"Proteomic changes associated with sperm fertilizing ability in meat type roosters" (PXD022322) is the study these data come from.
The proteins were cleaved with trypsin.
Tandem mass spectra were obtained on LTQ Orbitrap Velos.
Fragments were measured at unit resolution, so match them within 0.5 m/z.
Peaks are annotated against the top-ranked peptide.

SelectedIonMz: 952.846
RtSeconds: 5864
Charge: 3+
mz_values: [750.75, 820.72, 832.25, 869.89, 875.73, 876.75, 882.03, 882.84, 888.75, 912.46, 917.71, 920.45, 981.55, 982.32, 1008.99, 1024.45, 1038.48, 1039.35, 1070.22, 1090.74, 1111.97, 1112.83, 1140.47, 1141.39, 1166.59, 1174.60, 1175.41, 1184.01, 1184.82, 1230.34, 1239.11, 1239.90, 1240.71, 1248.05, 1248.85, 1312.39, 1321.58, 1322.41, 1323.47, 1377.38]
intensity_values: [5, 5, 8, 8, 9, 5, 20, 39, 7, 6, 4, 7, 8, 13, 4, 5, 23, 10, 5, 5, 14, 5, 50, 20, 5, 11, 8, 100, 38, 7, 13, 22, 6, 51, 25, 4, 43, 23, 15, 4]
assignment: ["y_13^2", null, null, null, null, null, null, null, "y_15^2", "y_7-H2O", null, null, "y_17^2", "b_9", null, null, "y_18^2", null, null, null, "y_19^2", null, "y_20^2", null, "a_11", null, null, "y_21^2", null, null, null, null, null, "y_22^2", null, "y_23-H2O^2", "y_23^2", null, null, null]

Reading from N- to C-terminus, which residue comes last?
Residue: lysine (K).

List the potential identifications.
NTFQSGFLSVLYSIGSKPLQIWDKK (0.99)

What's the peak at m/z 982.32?
m/z 982.32 = b_9; the first 9 residues (NTFQSGFLS), charge 1+.